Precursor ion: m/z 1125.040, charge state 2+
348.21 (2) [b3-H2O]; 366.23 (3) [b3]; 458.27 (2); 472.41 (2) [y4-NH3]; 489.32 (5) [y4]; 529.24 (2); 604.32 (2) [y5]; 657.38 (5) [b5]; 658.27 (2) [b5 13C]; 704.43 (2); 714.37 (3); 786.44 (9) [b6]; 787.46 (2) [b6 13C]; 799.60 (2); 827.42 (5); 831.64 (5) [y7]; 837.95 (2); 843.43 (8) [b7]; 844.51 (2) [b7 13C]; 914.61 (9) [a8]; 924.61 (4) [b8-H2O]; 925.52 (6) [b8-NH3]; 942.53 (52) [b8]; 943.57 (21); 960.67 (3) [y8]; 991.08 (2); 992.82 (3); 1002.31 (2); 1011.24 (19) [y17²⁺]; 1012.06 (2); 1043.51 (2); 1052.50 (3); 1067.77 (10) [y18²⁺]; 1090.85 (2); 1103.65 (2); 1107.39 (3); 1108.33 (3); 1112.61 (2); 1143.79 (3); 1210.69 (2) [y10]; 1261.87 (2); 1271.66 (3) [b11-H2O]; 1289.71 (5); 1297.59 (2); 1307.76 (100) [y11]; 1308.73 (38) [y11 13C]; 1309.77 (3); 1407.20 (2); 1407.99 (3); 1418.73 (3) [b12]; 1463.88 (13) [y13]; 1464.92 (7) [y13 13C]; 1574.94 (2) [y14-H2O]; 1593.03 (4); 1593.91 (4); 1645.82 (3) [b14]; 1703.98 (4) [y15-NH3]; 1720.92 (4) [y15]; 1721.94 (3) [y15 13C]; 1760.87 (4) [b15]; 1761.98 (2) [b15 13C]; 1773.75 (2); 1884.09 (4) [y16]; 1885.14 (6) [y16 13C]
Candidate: DIHYQEGVPSYEQVDQLTK
Est. probability: 99%
Formula: C99H149N25O35 | Share of listed intensity explained: 79% | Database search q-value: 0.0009 | Organism: Staphylococcus aureus | Observed mass: 2248.065 Da

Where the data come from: The biological material was derived from Staphylococcus aureus subsp. aureus str. Newman. Conditions of this sample: strain: Newman; material: cells; medium: chemically defined medium without methionine; treatment: methionine addition after methionine deprivation; dose: 10 mM methionine. Digestion of the proteins employed trypsin. Fragment m/z values are accurate only to about 0.5.